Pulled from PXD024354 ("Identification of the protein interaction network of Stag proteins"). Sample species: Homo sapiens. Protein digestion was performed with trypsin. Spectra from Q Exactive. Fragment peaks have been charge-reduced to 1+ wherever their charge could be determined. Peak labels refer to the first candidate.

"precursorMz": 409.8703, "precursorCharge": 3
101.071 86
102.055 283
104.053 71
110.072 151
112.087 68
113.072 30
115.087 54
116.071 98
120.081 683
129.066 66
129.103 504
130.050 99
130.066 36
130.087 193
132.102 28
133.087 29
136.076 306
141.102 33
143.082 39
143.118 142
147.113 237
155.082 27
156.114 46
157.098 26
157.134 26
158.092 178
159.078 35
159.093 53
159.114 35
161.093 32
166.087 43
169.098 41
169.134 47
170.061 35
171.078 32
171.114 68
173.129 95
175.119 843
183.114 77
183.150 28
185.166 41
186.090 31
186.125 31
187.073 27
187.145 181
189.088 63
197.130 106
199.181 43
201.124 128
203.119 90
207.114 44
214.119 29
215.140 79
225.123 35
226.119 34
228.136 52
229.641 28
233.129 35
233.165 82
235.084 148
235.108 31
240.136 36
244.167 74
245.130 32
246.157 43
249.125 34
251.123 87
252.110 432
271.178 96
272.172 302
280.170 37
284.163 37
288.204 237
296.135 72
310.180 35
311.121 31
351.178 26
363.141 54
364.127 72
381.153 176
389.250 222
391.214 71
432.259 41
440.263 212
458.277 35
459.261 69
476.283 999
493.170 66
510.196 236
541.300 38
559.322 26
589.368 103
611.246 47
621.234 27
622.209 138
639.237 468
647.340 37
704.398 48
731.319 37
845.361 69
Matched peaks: y1 +R 175.119, y2 +L 288.204, y3 +T 389.250, y4 +S 476.283, y5 +I 589.368, b2 +NH 252.110, b3 +E 381.153, b4 +E 510.196, b5 +E 639.237, y1-NH3 158.092, y2-NH3 271.178, y3-H2O 2+ 186.125, y4-H2O 458.277, y4-NH3 459.261, y4-H2O 2+ 229.641, b2-NH3 235.084, b3-H2O 363.141, b3-NH3 364.127, b4-NH3 493.170, b5-NH3 622.209, b5-H2O 2+ 311.121, a5 611.246, int. ST-CO 161.093, int. ST-H2O 171.078, int. IS-CO 173.129, int. IS-H2O 183.114, int. TL-CO 187.145, int. ST 189.088, int. TL-H2O 197.130, int. IS 201.124, int. TL 215.140, imm. E 102.055, imm. H 110.072, imm. R-NH3 112.087
Sequence: NHEEEISTLR
Assignment confidence: 99%
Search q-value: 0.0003
Protein match: Keratin, type I cytoskeletal 19 (KRT19, P08727)
Residues: 217-226